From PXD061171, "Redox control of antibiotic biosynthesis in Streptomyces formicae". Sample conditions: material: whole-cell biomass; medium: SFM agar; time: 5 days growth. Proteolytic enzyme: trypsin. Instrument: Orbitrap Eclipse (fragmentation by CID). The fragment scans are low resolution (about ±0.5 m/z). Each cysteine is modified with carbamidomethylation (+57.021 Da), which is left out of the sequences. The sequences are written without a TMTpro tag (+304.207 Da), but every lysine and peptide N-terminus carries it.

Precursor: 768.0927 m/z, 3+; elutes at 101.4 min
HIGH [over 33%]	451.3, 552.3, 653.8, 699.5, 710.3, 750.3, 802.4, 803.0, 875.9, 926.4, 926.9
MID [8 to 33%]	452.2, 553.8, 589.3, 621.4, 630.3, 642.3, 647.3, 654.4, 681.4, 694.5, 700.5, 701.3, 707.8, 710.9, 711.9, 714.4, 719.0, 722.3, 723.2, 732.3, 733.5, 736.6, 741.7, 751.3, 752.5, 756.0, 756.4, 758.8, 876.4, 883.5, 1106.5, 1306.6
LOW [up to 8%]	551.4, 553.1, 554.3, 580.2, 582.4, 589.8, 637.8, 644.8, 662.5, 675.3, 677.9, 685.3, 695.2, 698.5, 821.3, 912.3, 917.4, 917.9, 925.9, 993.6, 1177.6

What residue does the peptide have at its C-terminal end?
Lysine, written K.

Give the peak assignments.
y1 451.3, y1 iso1 452.2, y2 552.3, b8^2 553.8, b9-18^2 580.2, b9^2 589.3, b10-18^2 644.8, b10^2 653.8, y3-18 681.4, y3 699.5, y3 iso1 700.5, b11^2 710.3, b4-18 or y11-18^2 732.3, y11^2 741.7, b4 750.3, b4 iso1 751.3, y4-18 752.5, b13^2 802.4, b5 821.3, b14^2 875.9, y5 883.5, b15-18^2 917.4, b15^2 926.4, b7 993.6, b8 1106.5, b9 1177.6, b10 1306.6

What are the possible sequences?
ACVDADGLAELIAFTK, probability 99%

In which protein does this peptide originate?
asparagine synthase (glutamine-hydrolyzing) (KY5_0589c, A0A291Q285), residues 176 to 191.